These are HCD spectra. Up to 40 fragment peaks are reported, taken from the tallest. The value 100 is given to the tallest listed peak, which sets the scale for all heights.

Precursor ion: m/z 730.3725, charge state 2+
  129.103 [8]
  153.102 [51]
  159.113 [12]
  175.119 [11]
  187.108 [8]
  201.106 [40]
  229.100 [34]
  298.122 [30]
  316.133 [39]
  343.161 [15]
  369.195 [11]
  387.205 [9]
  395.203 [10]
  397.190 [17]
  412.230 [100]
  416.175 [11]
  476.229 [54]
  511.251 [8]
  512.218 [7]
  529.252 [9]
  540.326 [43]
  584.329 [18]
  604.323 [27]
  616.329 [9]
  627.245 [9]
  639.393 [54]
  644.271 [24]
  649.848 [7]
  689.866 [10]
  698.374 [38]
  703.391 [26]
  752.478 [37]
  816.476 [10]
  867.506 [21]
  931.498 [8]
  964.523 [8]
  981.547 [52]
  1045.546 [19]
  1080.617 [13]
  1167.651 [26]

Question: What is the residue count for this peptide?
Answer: 13 residues long.

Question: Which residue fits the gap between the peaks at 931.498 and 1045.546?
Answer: The two peaks differ by 114.048; this matches asparagine (N), residue mass 114.043.

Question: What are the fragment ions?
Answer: 175.119 is y1, 476.229 is y4, 604.323 is y5, 703.391 is y6, 816.476 is y7, 931.498 is y8, 1045.546 is y9, 616.329 is y11++, 229.100 is b2, 316.133 is b3, 644.271 is b6, 412.230 is y4-CH4SO, 540.326 is y5-CH4SO, 639.393 is y6-CH4SO, 752.478 is y7-CH4SO, 867.506 is y8-CH4SO, 981.547 is y9-CH4SO, 1080.617 is y10-CH4SO, 1167.651 is y11-CH4SO, 584.329 is y11-CH4SO++, 298.122 is b3-H2O, 397.190 is b4-H2O, 512.218 is b5-NH3, 627.245 is b6-NH3, 201.106 is a2, 698.374 is prec-CH4SO++, 343.161 is int NDI, 416.175 is int SVND

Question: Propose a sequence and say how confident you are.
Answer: PMSVNDIVKPGM(ox)R
Match probability: 0.99

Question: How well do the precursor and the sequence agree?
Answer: Theory gives m/z 730.3734; the error is then -1.3 ppm.

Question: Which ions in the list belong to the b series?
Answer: b2, b3 and b6.

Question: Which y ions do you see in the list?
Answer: y1, y4, y5, y6, y7, y8, y9 and y11.